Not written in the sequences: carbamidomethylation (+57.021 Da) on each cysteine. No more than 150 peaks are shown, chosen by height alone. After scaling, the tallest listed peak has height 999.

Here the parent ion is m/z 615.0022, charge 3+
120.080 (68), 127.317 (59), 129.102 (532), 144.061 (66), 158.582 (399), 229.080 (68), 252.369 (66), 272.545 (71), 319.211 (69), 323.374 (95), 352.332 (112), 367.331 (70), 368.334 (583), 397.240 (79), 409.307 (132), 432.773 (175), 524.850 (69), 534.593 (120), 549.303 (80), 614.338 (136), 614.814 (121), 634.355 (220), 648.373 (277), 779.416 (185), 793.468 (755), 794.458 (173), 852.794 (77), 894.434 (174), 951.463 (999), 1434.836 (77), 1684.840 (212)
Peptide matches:
  LNRLPAAGVGDMVMATVK (90%)
Modified residues: none
Matched intensity: 49%
Bond coverage: 6 of 17
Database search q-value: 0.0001
Source protein: Large ribosomal subunit protein uL14 (RPL23, P62829)
Position in protein: 49-66
Protein's organism: Homo sapiens
Observed mass: 1841.985 Da
Stretches of unproven order: L1-G8, M14-K18
Fragment matches: 129.102 [y1-H2O]; 397.240 [b8 2+]; 549.303 [y5]; 648.373 [y6]; 779.416 [y7]; 793.468 [b8]; 894.434 [y8]; 951.463 [y9]

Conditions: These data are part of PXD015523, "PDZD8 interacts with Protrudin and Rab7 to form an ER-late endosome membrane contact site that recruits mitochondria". Sample organism: Homo sapiens. The study identifies interaction partners of the ER protein PDZD8 and of Protrudin (ZFYVE27) to characterise an ER–late endosome membrane contact site. Endogenous proteins were immunoprecipitated from crosslinked HCT116 cells with anti-PDZD8 or anti-Protrudin antibodies, or without antibody as control, in three biological replicates each, and analysed by label-free mass spectrometry. The sample: strain: HCT116; material: cells; treatment: DSP crosslinking; extract: immunoprecipitation, on-bead tryptic digest. Protease used: trypsin. Mass spectrometer used: Q Exactive Plus. Where isotope peaks gave a fragment's charge, it was converted to its singly charged m/z.